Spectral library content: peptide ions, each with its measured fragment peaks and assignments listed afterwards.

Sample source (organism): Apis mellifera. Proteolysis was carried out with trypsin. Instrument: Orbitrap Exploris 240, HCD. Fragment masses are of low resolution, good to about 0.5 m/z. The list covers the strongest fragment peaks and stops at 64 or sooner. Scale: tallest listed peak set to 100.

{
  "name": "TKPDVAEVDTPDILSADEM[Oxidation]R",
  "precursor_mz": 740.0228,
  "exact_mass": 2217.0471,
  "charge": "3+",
  "mass": [147.18, 159.12, 169.16, 171.26, 173.23, 175.13, 183.16, 185.23, 199.22, 200.24, 201.19, 211.18, 212.21, 213.17, 214.17, 215.20, 216.20, 217.14, 219.18, 227.20, 228.22, 230.25, 233.25, 234.27, 247.16, 258.21, 261.18, 263.19, 264.18, 284.25, 298.20, 312.20, 314.20, 316.22, 322.16, 326.27, 329.21, 344.14, 383.31, 387.25, 395.27, 397.30, 411.31, 412.29, 428.27, 451.27, 502.31, 510.41, 512.24, 566.35, 614.36, 637.28, 660.40, 661.33, 724.36, 725.33, 726.37, 773.43, 774.37, 837.46, 955.53, 1039.55, 1098.62, 1268.69],
  "i": [23, 19, 18, 17, 19, 27, 21, 34, 48, 16, 27, 21, 18, 100, 18, 21, 16, 23, 20, 42, 21, 32, 31, 33, 16, 25, 28, 28, 25, 21, 27, 38, 17, 16, 18, 32, 17, 25, 18, 29, 17, 26, 24, 16, 16, 19, 17, 21, 23, 20, 19, 24, 66, 18, 63, 30, 19, 41, 16, 38, 18, 16, 17, 18],
  "annotation": ["", "", "", "", "", "y1", "", "", "", "", "", "", "", "b2-NH3", "", "", "", "", "", "", "", "b2", "", "", "", "", "", "", "", "", "", "", "", "", "y2", "", "", "", "", "", "", "", "", "", "", "y3", "", "", "", "y4", "", "y5", "", "", "y6", "y6 isotope", "", "", "", "y7", "b9", "b10-NH3", "", "b12"]
}
Confidence in the match: 0.99

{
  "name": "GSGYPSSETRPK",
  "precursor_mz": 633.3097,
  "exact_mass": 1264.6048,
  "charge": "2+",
  "mass": [129.14, 136.15, 137.15, 139.07, 145.05, 147.20, 157.15, 184.13, 185.14, 186.12, 193.13, 194.20, 202.13, 226.09, 227.14, 235.20, 244.06, 245.14, 254.16, 262.17, 263.09, 271.26, 279.18, 319.20, 320.14, 337.20, 338.14, 355.16, 372.11, 405.21, 443.19, 445.76, 451.34, 451.80, 452.28, 464.96, 466.40, 483.27, 500.21, 501.34, 502.26, 502.65, 521.88, 540.85, 557.90, 611.29, 658.31, 659.29, 712.43, 717.38, 718.44, 719.51, 740.38, 750.48, 774.48, 804.59, 805.51, 809.39, 884.53, 885.48, 901.55, 902.61, 903.55, 904.51],
  "i": [6, 85, 15, 5, 7, 9, 7, 28, 14, 5, 23, 6, 6, 4, 5, 6, 6, 6, 8, 10, 9, 8, 4, 19, 10, 37, 17, 7, 5, 4, 4, 5, 12, 16, 7, 6, 4, 5, 4, 10, 4, 5, 6, 5, 7, 4, 7, 9, 4, 7, 9, 5, 5, 7, 7, 10, 23, 5, 9, 11, 39, 100, 35, 12],
  "annotation": ["y1-H2O", "imm. Y", "", "", "b2", "y1", "", "b3-H2O", "", "", "", "", "b3", "", "y2-NH3", "", "y2", "", "", "", "", "", "", "", "", "a4", "", "", "", "", "", "", "y8²⁺", "", "", "", "", "y4-H2O", "", "y4", "y4 isotope", "", "", "", "", "", "", "", "", "y6", "", "", "", "", "", "y7", "", "", "y8-NH3", "", "y8", "", "", ""]
}
Confidence in the match: 0.99